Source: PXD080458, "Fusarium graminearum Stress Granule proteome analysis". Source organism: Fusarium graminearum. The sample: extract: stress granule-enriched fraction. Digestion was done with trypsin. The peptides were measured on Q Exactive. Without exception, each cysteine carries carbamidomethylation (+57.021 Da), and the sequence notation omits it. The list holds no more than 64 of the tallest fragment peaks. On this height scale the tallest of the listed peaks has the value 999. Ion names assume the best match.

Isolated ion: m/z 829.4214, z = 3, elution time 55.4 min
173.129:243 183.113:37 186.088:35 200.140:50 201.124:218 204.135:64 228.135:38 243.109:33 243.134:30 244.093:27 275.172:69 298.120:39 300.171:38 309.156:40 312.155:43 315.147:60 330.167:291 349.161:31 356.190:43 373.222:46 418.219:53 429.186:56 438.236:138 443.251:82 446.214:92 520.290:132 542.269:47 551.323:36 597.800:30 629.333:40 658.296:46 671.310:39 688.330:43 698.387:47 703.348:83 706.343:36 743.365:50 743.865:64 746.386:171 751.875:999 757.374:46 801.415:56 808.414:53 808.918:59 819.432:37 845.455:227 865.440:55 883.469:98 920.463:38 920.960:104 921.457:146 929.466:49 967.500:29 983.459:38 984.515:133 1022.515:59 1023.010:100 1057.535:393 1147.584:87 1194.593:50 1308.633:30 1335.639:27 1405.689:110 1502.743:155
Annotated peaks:
m/z 751.875: y13²⁺
m/z 1057.535: y9
m/z 330.167: b3
m/z 173.129: a2
m/z 845.455: y7
m/z 201.124: b2
m/z 746.386: y6
m/z 1502.743: y13
m/z 921.457: y16-NH3²⁺ 13C
m/z 984.515: b8
m/z 520.290: y4
m/z 1405.689: y12
m/z 920.960: y16-NH3²⁺
m/z 1023.010: y17²⁺ 13C
m/z 446.214: PPNH internal
m/z 703.348: y12²⁺
m/z 443.251: b4
m/z 743.865: y13-NH3²⁺ 13C
m/z 315.147: WQ internal
m/z 1022.515: y17²⁺
m/z 808.918: y14²⁺ 13C
m/z 429.186: WQN internal
m/z 865.440: y15²⁺
m/z 808.414: y14²⁺
m/z 1194.593: y10
m/z 200.140: NL-CO internal
m/z 743.365: y13-NH3²⁺
m/z 929.466: y16²⁺
m/z 373.222: y3
m/z 658.296: PPNHPD internal
m/z 312.155: b3-H2O
m/z 356.190: y3-NH3
m/z 309.156: PPN internal
m/z 629.333: b5
m/z 300.171: LW internal
m/z 920.463: y16-H2O²⁺
m/z 228.135: NL internal
m/z 183.113: b2-H2O
m/z 243.109: QN internal
m/z 349.161: PNH internal
m/z 1308.633: y11
m/z 243.134: LE internal
m/z 597.800: y10²⁺
Ranked matches:
1. SLELWQNLPPNHPDVPEFPTR (confidence 99%)
Molecular formula: C114H168N30O33; Bonds covered: 15 of 20; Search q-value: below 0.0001; Species: Gibberella zeae; Residues the ladder does not order: S1-L2, P13-D14, P16-E17, P19-R21